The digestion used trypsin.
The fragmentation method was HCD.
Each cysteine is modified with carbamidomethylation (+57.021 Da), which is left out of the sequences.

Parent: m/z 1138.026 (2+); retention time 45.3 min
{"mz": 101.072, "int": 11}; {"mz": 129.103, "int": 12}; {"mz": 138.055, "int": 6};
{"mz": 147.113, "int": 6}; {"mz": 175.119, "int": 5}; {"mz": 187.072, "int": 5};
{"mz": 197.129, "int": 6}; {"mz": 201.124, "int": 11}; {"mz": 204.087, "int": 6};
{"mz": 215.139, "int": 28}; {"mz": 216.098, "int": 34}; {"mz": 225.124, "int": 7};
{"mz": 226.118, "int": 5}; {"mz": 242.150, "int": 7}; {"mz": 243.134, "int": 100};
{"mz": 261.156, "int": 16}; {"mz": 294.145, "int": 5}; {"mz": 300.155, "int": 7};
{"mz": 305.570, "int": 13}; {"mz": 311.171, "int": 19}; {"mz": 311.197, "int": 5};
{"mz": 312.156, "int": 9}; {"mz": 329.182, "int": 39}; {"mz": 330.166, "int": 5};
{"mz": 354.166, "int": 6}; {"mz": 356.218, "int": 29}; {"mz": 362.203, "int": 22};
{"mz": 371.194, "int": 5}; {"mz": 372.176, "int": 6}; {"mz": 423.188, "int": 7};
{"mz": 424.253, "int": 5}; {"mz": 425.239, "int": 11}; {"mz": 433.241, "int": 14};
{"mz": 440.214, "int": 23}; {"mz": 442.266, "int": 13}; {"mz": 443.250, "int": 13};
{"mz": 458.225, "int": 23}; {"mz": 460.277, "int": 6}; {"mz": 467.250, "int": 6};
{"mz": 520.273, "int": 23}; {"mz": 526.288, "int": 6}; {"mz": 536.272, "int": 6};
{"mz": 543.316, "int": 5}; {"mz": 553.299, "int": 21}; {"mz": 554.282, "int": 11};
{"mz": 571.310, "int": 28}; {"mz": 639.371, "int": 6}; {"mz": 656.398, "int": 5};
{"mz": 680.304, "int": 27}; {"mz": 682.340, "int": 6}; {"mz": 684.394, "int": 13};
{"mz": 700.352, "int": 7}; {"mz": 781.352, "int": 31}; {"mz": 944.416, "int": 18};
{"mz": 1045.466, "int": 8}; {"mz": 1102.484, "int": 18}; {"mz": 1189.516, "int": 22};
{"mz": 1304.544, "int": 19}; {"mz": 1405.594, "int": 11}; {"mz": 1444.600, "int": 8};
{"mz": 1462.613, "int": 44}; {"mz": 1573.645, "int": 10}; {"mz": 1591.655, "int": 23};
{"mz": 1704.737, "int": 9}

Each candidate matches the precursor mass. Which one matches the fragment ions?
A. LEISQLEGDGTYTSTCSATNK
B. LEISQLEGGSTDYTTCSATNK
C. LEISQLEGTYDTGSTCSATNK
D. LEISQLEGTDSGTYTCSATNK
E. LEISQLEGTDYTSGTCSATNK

LEISQLEGTDSGTYTCSATNK (D). Matches (b and y ions) = 16 for A, 17 for B, 17 for C, 21 for D and 18 for E.

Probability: 0.99
Identified fragments:
  101.072 imm(Q)
  129.103 y1-H2O
  147.113 y1
  187.072 EG internal
  201.124 IS internal
  215.139 a2
  216.098 SQ internal
  225.124 b2-H2O
  242.150 QL internal
  243.134 b2
  261.156 y2
  300.155 LEG internal
  311.171 ISQ-H2O internal
  312.156 EIS-H2O internal
  329.182 ISQ internal
  330.166 EIS internal
  356.218 b3
  362.203 y3
  371.194 QLE internal
  423.188 GTYT internal
  425.239 b4-H2O
  433.241 y4
  442.266 ISQL internal
  443.250 b4
  458.225 EISQ internal
  520.273 y5
  543.316 a5
  553.299 b5-H2O
  554.282 b5-NH3
  571.310 b5
  656.398 a6
  680.304 y6
  684.394 b6
  781.352 y7
  944.416 y8
  1045.466 y9
  1102.484 y10
  1189.516 y11
  1304.544 y12
  1405.594 y13
  1444.600 y14-H2O
  1462.613 y14
  1573.645 y15-H2O
  1591.655 y15
  1704.737 y16